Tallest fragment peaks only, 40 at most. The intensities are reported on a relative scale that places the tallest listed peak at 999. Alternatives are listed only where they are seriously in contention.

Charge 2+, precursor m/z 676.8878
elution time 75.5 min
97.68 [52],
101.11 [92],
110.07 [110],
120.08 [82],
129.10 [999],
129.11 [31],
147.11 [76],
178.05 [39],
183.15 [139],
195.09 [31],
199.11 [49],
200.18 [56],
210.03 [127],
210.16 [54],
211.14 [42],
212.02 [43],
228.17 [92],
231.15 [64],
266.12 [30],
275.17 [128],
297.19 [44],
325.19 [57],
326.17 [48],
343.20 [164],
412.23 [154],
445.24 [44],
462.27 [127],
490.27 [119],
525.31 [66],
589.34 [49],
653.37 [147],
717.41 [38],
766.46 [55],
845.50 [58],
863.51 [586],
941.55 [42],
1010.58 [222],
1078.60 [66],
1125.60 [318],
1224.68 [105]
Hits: {"KVDFPIGALHGAK": "high, 99%"}
Modified residues: none
Molecular formula: C63H101N17O16
Theoretical neutral mass: 1351.7612 Da
Precursor mass error: -0.1 ppm
Intensity explained: 85%
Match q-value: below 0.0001
Source protein: Uncharacterized protein (LtaPh_3427800, A0A640KTJ7)
Species: Leishmania tarentolae
Observed mass: 1351.761 Da
Order taken from the database: G7-A8, G11-A12
Annotation:
- 147.11: y1
- 275.17: y3
- 412.23: y4
- 525.31: y5
- 653.37: y7
- 766.46: y8
- 863.51: y9
- 1010.58: y10
- 1125.60: y11
- 1224.68: y12
- 228.17: b2
- 343.20: b3
- 490.27: b4
- 941.55: b9
- 1078.60: b10
- 129.10: y1-H2O
- 210.16: b2-H2O
- 211.14: b2-NH3
- 325.19: b3-H2O
- 326.17: b3-NH3
- 462.27: b9-H2O++
- 101.11: a1
- 200.18: a2
- 195.09: int(HG)
- 266.12: int(HGA)
- 589.34: int(PIGALH)
- 110.07: H immonium
- 120.08: F immonium

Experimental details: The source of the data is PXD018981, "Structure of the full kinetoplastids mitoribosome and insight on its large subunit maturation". Species listed for the study: Leishmania tarentolae and Trypanosoma cruzi cruzi. The digest was prepared with trypsin. Instrument used: Q Exactive. Fragmentation used: HCD.